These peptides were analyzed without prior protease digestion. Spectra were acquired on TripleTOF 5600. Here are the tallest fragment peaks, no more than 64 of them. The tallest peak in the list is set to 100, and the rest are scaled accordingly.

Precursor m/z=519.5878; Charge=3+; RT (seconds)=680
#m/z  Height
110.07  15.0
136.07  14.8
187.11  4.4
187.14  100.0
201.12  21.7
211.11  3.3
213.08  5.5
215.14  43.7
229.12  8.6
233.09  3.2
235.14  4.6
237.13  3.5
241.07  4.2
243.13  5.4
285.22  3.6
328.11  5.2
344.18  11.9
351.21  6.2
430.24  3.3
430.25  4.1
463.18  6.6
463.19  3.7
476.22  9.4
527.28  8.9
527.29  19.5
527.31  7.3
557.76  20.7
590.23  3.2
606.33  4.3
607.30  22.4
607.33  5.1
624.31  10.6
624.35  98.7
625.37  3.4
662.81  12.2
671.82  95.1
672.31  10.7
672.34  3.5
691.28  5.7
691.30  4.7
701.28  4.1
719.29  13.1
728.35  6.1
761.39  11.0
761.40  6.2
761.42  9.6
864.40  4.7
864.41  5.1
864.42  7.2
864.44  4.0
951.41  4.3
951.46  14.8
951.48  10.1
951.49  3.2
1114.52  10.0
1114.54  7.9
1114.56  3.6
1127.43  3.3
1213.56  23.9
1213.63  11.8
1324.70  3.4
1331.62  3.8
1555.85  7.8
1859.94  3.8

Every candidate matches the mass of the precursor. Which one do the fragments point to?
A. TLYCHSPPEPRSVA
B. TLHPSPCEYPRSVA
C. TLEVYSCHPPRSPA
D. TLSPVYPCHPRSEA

Pick C, TLEVYSCHPPRSPA. Match counts for b and y ions: 3 for A, 3 for B, 16 for C and 3 for D.

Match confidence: almost certain, 99%
Interpreted peaks: {"imm. H": 110.07, "imm. Y": 136.07, "y2": 187.11, "a2": 187.14, "internal-EV-CO": 201.12, "internal-EV-H2O": 211.11, "internal-CH-CO": 213.08, "b2": 215.14, "internal-EV": 229.12, "internal-CH": 241.07, "internal-LE": 243.13, "internal-SCH": 328.11, "b3": 344.18, "internal-PPR": 351.21, "y4": 430.24, "y9++": 476.22, "y5": 527.29, "y10++": 557.76, "y11++": 607.30, "y6-NH3": 607.33, "y6": 624.35, "y12-H2O++": 662.81, "y12++": 671.82, "y12++ isotope": 672.31, "y13++": 728.35, "y7": 761.40, "y8": 864.41, "y9": 951.46, "y10": 1114.52, "y11": 1213.56}